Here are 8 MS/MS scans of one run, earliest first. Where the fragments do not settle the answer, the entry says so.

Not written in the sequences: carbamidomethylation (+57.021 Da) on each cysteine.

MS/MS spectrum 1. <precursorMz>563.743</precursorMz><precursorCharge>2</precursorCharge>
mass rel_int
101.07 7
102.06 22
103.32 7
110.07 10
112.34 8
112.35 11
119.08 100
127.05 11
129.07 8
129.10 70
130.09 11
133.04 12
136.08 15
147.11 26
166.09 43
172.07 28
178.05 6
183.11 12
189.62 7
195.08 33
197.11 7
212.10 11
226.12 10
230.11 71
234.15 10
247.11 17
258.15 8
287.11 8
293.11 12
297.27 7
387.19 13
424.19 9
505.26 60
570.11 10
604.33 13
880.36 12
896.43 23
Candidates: {"VM[+15.9949]EECLDSK": "65%", "something else": "35%"}
Neutral mass: 1125.471 Da
Labelled peaks: y1-18 = 129.10 | y1 = 147.11 | E immonium = 102.06 | b2 = 247.11 | C(cam) immonium = 133.04 | y7 = 880.36 | b2-64 = 183.11 | y1-17 = 130.09 | y2 = 234.15

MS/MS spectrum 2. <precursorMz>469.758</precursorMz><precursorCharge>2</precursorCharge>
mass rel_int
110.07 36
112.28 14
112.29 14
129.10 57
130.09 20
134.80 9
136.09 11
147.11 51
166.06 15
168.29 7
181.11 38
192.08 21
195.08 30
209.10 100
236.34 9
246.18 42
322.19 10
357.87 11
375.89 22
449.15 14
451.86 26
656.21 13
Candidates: {"AHLNAADVK": "80%", "something else": "20%"}
Neutral mass: 937.501 Da
Labelled peaks: b2 = 209.10 | y1-18 = 129.10 | y1 = 147.11 | y2 = 246.18 | a2 = 181.11 | H immonium = 110.07 | y1-17 = 130.09 | b3 = 322.19

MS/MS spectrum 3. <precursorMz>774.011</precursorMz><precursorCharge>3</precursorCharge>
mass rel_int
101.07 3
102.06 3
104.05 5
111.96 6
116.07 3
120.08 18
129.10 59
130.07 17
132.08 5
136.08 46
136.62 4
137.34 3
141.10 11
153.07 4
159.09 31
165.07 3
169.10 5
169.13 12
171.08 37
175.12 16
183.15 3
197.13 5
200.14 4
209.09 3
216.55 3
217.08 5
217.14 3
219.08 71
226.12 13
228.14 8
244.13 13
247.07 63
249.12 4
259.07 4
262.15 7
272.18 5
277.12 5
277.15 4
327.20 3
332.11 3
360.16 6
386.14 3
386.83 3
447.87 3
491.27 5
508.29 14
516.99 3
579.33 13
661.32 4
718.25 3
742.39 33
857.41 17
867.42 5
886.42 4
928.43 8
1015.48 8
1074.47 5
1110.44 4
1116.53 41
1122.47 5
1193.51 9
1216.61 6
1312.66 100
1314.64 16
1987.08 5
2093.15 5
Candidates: unassigned
Neutral mass: 2319.011 Da
Some peaks fit a peptide that may have been co-isolated: DMIWTDDKPVTSADYAYGIR (3+, m/z 773.03): y1 = 175.12 | b2 = 247.07 | b3 = 360.16 | y4 = 508.29 | y5 = 579.33 | y6 = 742.39 | y9 = 1015.48 | y10 = 1116.53 | y12 = 1312.66

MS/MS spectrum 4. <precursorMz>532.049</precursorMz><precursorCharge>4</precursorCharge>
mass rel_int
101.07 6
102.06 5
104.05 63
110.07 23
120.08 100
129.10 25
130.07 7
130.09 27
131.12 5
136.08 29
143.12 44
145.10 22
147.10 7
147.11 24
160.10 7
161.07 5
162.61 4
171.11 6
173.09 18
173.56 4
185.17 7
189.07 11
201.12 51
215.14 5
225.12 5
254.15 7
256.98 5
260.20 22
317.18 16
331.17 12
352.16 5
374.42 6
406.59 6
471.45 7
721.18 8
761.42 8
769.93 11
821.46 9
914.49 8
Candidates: unidentified
Neutral mass: 2124.167 Da

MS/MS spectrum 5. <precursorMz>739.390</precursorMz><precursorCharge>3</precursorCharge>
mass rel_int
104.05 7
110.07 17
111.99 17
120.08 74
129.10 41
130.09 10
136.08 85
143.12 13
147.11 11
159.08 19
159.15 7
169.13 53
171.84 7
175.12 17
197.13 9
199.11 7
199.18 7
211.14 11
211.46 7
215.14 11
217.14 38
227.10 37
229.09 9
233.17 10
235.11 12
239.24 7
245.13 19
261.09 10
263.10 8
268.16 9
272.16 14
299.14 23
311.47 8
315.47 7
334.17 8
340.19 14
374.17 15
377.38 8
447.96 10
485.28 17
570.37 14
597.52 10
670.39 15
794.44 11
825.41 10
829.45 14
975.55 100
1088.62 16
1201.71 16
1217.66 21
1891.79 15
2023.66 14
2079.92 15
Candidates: {"TGIYYTDNSILPEIKDFVK": "90%"}
Chemical formula: C103H158N22O32; Matched intensity: 40%; Source protein: Multifunctional fusion protein (msrA, S6A8Z8); Neutral mass: 2215.148 Da
Labelled peaks: y8 = 975.55 | Y immonium = 136.08 | F immonium = 120.08 | y1-18 = 129.10 | b2 = 159.08 | y10 = 1201.71 | internal-LPE = 340.19 | b3 = 272.16 | y1 = 147.11 | y1-17 = 130.09 | y3^2 = 197.13

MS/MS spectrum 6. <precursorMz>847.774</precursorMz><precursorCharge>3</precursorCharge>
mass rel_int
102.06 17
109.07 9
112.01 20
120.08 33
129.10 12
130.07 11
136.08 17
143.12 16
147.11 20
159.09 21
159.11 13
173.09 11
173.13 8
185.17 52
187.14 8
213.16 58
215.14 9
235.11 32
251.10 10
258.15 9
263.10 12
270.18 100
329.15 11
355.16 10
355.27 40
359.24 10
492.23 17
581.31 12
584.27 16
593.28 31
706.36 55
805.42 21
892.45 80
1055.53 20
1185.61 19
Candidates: no confident match
Neutral mass: 2540.300 Da

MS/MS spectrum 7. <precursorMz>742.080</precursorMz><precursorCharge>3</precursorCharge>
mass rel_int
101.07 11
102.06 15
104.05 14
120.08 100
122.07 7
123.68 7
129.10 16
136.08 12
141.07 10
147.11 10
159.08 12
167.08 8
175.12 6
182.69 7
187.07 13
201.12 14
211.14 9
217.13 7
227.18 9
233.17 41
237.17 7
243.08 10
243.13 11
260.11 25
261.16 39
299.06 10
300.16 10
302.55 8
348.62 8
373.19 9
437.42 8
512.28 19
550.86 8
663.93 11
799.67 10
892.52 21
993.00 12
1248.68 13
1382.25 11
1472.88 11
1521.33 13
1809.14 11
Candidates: no peptide assigned
Neutral mass: 2223.218 Da

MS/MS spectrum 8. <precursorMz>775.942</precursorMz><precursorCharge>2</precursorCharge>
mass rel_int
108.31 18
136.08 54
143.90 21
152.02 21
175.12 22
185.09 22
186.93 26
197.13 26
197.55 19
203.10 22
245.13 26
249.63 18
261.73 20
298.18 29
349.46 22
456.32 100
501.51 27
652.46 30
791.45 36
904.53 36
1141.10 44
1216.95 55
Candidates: {"TTLMSILFGMPVIK": "90%"}
Chemical formula: C72H123N15O18S2; Matched intensity: 35%; Source protein: Monosaccharide-transporting ATPase (TPE_2480, S5ZQL0); Neutral mass: 1549.869 Da
Labelled peaks: y4 = 456.32 | y7 = 791.45 | y8 = 904.53 | b3-18 = 298.18 | b2-18 = 185.09 | b2 = 203.10

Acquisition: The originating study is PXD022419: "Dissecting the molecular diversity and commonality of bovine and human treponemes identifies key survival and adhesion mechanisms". Sample conditions: organism: Treponema pedis; material: cell pellet. Protease: trypsin. The peptides were measured on Q Exactive.